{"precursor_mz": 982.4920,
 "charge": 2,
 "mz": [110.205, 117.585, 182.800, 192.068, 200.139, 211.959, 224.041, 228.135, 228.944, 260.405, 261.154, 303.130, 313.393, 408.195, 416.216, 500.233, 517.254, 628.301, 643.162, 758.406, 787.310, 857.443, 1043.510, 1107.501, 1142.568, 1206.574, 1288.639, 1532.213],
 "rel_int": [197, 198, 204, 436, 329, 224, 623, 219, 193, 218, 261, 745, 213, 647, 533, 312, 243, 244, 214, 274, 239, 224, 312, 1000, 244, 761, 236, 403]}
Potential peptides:
  TSNITQLVADQSGQIM[Oxidation]NK, 90%
Mods: oxidation on M16
Calculated mass: 1962.9681 Da
Bond coverage: 7 of 17
Protein: Uncharacterized protein YtxH (ytxH, P40780)
Species: Bacillus subtilis
Precursor neutral mass: 1962.969 Da
Residues the ladder does not order: T1-N3, Q6-L7, A9-I15, N17-K18
Labelled peaks:
1107.501: y10
1206.574: y11
303.130: b3
408.195: y3
416.216: b4
200.139: int. NI-CO
500.233: b5-NH3
1043.510: y10-CH4SO
758.406: b7
261.154: y2
628.301: b6-NH3
517.254: b5
857.443: y8-CH4SO
228.135: int. NI

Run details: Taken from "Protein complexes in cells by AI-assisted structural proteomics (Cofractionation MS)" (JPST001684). Sample organism: Bacillus subtilis subsp. subtilis str. 168. Conditions of this sample: strain: 168. Protease used: trypsin. Instrument of acquisition: Q Exactive.